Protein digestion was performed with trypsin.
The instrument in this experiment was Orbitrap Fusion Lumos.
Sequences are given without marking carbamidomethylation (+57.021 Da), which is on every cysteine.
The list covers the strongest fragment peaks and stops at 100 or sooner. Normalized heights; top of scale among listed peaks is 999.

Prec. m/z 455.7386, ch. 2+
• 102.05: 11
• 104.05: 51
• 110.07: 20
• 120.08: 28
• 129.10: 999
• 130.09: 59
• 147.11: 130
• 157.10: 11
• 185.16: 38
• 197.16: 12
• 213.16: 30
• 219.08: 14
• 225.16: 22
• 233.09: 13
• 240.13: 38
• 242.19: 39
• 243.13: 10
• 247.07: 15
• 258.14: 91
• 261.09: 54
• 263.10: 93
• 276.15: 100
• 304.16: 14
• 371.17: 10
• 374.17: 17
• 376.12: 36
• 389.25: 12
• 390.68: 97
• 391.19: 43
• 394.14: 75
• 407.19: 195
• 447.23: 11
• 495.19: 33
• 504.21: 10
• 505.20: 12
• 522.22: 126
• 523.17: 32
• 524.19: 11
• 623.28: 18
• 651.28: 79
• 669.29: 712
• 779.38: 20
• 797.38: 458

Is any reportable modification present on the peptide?
No modifications to list.

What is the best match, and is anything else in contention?
IKFDMEK
How sure: almost certain

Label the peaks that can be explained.
immonium E at 102.05 | immonium M at 104.05 | immonium F at 120.08 | y1-H2O at 129.10 | y1-NH3 at 130.09 | y1 at 147.11 | int. DM-CO at 219.08 | b2-NH3 at 225.16 | int. ME-CO at 233.09 | b2 at 242.19 | int. DM at 247.07 | y2-H2O at 258.14 | int. ME at 261.09 | int. FD at 263.10 | y2 at 276.15 | b6-NH3++ at 374.17 | int. DME at 376.12 | b3 at 389.25 | y6-NH3++ at 390.68 | int. FDM at 394.14 | y3 at 407.19 | prec-NH3++ at 447.23 | y4-H2O at 504.21 | y4-NH3 at 505.20 | y4 at 522.22 | y5-H2O at 651.28 | y5 at 669.29 | y6-H2O at 779.38 | y6 at 797.38

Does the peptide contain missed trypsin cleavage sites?
The peptide has 1, after K2.